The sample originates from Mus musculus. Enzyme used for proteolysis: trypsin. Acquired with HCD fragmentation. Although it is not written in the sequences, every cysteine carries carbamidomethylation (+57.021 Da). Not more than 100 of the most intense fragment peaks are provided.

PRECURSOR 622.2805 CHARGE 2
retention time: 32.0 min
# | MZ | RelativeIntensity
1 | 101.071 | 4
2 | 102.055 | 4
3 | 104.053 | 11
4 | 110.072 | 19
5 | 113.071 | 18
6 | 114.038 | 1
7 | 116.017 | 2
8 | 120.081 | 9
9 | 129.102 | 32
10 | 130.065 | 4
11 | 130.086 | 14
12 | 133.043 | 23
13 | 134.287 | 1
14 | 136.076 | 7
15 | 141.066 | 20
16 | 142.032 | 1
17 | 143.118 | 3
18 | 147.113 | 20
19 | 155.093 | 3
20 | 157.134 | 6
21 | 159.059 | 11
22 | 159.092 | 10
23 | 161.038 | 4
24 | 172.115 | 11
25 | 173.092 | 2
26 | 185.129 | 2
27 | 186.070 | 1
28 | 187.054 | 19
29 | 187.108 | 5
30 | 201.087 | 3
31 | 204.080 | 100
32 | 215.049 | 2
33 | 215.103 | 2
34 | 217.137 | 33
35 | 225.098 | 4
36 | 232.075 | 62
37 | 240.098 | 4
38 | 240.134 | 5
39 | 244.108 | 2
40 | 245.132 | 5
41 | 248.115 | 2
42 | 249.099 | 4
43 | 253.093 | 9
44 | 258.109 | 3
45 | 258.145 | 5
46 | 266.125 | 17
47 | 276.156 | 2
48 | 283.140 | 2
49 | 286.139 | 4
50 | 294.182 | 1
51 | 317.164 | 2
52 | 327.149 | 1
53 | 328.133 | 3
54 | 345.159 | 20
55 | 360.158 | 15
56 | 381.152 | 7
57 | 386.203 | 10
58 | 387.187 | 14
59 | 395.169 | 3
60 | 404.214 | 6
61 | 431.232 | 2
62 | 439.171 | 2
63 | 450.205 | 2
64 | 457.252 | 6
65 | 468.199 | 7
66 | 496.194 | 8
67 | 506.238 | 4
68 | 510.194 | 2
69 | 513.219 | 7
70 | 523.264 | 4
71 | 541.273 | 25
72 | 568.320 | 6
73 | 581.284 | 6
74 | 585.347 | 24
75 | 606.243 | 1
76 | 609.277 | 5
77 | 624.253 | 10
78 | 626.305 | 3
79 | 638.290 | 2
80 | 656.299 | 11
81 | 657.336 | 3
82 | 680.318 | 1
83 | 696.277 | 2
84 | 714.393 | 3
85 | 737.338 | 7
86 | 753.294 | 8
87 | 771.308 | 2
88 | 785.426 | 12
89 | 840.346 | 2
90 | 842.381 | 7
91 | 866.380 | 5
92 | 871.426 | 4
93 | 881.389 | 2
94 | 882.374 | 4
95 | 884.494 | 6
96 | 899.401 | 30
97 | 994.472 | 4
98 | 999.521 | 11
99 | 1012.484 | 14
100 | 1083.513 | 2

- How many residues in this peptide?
  It has 10 residues.

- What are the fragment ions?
  y1 147.113
y2 276.156
y3 404.214
y4 541.273
y5 656.299
y6 842.381
y7 899.401
y7++ 450.205
y8 1012.484
y9 1083.513
b2 232.075
b3 345.159
b7 840.346
y1-H2O 129.102
y1-NH3 130.086
y2-H2O 258.145
y3-H2O 386.203
y3-NH3 387.187
y4-H2O 523.264
y5-H2O 638.290
y7-H2O 881.389
y7-NH3 882.374
y8-H2O 994.472
b3-H2O 327.149
a1 133.043
a2 204.080
a3 317.164
AL-CO internal 157.134
AL internal 185.129
DH-CO internal 225.098
QE-H2O internal 240.098
GW internal 244.108
DH internal 253.093
QE internal 258.109
HQ internal 266.125
DHQ internal 381.152
HQE internal 395.169
WDH internal 439.171
GWDH internal 496.194
DHQE internal 510.194
Imm-Q 101.071
Imm-E 102.055
Imm-H 110.072
Imm-W 159.092

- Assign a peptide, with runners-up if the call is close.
  CALGWDHQEK
Probability correct: 99%

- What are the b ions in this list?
  b2, b3 and b7.

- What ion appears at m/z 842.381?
  The annotation at m/z 842.381 is y6, which stands for the last 6 residues (WDHQEK), charge 1+.

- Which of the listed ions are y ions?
  y1, y2, y3, y4, y5, y6, y7, y8 and y9.

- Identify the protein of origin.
  Src substrate cortactin (Cttn, Q60598), residues 246 to 255.